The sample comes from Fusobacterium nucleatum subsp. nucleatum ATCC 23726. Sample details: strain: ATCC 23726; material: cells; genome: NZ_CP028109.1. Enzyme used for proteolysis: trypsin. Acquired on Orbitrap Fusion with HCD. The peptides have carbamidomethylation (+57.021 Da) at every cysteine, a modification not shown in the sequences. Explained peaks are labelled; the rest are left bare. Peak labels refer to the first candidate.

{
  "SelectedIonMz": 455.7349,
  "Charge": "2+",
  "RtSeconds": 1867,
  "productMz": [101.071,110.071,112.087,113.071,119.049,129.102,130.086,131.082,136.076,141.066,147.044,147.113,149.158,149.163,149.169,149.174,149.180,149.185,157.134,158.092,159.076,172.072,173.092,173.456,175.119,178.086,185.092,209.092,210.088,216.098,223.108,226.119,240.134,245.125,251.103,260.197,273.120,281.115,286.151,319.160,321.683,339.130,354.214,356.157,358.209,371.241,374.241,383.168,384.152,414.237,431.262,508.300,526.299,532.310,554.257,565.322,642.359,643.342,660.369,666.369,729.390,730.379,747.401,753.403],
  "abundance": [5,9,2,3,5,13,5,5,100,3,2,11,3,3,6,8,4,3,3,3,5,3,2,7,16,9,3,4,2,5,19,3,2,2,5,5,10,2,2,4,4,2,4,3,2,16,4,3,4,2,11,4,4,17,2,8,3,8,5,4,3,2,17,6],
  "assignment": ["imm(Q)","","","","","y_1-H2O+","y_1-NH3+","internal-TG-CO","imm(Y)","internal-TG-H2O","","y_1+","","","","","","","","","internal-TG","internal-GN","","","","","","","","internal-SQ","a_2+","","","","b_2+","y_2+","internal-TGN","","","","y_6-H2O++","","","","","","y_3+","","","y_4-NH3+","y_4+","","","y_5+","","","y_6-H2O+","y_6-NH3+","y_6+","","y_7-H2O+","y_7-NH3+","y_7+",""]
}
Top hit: YSQTGNLK 0.99
Molecular formula: C39H63N11O14; Calculated mass: 909.4556 Da; Precursor mass error: -0.4 ppm; Intensity explained: 61%; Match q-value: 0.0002; Protein match: Organic solvent tolerance protein OstA (HMPREF0397_0253, D5RAL8); Position in protein: 996-1003; Species: Fusobacterium nucleatum; Neutral mass: 909.455 Da